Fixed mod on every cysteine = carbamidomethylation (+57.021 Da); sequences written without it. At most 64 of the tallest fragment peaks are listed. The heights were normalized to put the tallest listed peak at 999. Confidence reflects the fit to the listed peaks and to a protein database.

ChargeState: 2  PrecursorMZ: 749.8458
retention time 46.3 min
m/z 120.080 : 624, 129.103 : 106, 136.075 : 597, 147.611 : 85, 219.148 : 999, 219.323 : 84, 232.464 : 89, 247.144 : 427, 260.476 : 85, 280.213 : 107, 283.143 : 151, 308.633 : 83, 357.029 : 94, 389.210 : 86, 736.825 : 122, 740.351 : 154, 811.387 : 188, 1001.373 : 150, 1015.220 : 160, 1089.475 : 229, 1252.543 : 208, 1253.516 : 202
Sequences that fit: {"VFYDYATSYQNK": "fairly confident, 90%"}
Modified residues: none
Bond coverage: 5 of 11
Species: Paramecium tetraurelia
Neutral mass: 1497.677 Da
Order not shown by the fragments: V1-F2, D4-Y5, T7-Y9, Q10-K12
Identified fragments:
a2	219.15
Imm-F	120.08
Imm-Y	136.08
b2	247.14
y9	1089.48
y10	1252.54
y7	811.39
y6	740.35
y1-H2O	129.10
y3	389.21

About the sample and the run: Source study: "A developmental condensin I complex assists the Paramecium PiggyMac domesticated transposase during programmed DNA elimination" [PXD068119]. The sample originates from Paramecium tetraurelia. The proteins had been digested by trypsin. Measurements were performed with timsTOF Pro 2 as the instrument.